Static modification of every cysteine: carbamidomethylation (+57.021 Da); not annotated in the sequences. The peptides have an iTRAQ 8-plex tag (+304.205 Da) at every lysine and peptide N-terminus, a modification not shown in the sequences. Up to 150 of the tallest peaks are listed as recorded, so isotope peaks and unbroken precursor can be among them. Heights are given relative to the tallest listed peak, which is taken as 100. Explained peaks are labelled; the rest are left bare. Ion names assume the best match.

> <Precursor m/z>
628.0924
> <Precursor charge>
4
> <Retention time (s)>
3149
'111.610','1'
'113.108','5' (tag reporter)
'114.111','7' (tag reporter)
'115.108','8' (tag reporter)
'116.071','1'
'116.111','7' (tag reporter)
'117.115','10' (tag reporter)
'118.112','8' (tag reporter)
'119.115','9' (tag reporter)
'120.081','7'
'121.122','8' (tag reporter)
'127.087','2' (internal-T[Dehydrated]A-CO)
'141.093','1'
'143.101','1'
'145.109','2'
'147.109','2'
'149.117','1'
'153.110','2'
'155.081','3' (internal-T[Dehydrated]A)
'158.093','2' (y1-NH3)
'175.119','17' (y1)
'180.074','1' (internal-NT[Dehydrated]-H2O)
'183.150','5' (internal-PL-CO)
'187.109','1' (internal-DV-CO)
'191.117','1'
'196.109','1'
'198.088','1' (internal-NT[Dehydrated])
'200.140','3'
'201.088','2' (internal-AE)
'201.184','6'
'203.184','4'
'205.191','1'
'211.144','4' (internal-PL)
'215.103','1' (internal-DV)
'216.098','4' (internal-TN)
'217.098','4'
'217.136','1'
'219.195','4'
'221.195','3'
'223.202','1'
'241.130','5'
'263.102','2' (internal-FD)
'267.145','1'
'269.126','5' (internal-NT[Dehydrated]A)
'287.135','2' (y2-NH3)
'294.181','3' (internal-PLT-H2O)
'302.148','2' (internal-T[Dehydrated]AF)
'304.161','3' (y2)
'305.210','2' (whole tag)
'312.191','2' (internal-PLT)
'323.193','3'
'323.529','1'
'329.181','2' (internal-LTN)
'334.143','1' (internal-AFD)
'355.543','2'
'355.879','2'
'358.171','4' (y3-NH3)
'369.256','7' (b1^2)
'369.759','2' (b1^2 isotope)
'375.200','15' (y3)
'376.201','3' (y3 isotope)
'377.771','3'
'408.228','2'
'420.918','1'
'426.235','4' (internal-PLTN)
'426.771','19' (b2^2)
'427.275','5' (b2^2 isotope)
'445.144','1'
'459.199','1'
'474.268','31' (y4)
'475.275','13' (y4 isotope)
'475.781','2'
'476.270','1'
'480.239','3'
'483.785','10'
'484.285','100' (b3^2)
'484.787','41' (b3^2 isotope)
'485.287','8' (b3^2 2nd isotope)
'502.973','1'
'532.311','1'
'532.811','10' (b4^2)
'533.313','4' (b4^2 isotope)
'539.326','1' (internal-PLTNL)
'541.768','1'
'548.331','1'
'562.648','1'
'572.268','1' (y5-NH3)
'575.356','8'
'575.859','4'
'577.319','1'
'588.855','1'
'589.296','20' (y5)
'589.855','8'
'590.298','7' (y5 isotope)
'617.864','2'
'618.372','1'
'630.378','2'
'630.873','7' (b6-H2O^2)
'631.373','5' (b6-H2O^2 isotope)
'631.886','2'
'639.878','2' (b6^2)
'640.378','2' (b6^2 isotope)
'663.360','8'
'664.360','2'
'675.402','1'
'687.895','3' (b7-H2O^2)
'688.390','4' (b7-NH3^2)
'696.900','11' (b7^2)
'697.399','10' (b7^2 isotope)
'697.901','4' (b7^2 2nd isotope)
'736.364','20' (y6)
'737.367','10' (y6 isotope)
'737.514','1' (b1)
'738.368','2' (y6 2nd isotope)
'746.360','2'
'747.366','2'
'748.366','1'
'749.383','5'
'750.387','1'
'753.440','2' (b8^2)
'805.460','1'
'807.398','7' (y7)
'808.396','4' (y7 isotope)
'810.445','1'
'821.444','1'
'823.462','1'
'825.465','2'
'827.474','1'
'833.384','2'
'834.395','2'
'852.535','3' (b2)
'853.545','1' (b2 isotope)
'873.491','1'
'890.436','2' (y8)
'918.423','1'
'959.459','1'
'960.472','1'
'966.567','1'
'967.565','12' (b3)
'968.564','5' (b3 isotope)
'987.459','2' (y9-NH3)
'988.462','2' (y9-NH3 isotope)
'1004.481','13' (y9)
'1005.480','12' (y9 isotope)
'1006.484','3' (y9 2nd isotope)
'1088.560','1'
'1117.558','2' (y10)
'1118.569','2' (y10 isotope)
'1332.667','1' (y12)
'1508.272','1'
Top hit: KDDPLTNLNT[Dehydrated]AFDVAER (confidence 0.90)
Modified residues: dehydration on T10; Chemical formula: C96[13C]14H177N29[15N]2O35; Monoisotopic mass: 2508.3434 Da; Precursor error: -1.1 ppm; Cleavages seen: 16 of 16; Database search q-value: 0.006; Neutral mass: 2508.340 Da; Stretches of unproven order: none

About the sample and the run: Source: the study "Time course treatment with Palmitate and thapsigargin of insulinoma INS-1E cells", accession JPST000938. Taxon: Rattus rattus. Recorded for this sample: material: INS-1E insulinoma cells; strain: INS-1E. The sample was digested using trypsin. The instrument was LTQ Orbitrap Velos, and the fragmentation method was HCD.